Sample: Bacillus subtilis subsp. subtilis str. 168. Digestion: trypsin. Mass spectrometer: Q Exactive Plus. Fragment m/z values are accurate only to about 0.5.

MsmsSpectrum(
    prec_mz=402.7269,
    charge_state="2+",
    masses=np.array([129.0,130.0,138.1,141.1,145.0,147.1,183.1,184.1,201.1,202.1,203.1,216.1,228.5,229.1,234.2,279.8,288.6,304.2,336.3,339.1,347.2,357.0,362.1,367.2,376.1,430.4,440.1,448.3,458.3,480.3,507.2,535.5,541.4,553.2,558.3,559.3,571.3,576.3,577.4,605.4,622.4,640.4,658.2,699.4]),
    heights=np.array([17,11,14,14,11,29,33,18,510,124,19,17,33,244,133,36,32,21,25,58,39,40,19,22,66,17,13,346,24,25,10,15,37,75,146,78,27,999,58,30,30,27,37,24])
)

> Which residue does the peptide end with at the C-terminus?
K (lysine).

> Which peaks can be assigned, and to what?
576.3 → y5+
201.1 → a2+
448.3 → y4+
229.1 → b2+
558.3 → y5-H2O+
234.2 → y2+
553.2 → b5-H2O+
577.4 → y5+ isotope
339.1 → b3-H2O+
357.0 → b3+
347.2 → y3+
658.2 → b6+
147.1 → y1+
640.4 → b6-H2O+
571.3 → b5+
458.3 → b4+

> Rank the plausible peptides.
DLQTLSK
How sure: 99%

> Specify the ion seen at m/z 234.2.
The ion y2+ gives the peak at m/z 234.2; it corresponds to the last 2 residues (SK), charge 1+.

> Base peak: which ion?
m/z 576.3 is due to y5+, that is, the last 5 residues (QTLSK), charge 1+.

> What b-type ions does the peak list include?
b2, b3, b4, b5 and b6.

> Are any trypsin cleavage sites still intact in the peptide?
No, none.